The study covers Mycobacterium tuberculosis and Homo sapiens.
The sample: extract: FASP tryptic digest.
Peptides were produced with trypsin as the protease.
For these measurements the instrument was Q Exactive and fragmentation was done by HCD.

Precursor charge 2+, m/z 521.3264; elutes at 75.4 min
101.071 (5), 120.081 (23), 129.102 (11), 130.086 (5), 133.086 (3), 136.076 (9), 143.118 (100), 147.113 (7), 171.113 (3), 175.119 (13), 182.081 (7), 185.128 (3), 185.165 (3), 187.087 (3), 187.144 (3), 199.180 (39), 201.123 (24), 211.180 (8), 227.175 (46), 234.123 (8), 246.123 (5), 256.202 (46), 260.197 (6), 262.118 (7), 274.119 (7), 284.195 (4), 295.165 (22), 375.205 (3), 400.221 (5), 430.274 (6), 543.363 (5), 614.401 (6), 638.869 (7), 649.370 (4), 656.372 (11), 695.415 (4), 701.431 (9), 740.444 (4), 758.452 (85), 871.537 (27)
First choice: (cam)-LLGSALALAR [0.80]
Observed mass: 1040.638 Da
Peak labels:
  175.119 y1
  430.274 y4
  543.363 y5
  614.401 y6
  701.431 y7
  758.452 y8
  871.537 y9
  171.113 b1
  284.195 b2
  740.444 y8-H2O
  143.118 a1
  256.202 a2
  185.128 AL internal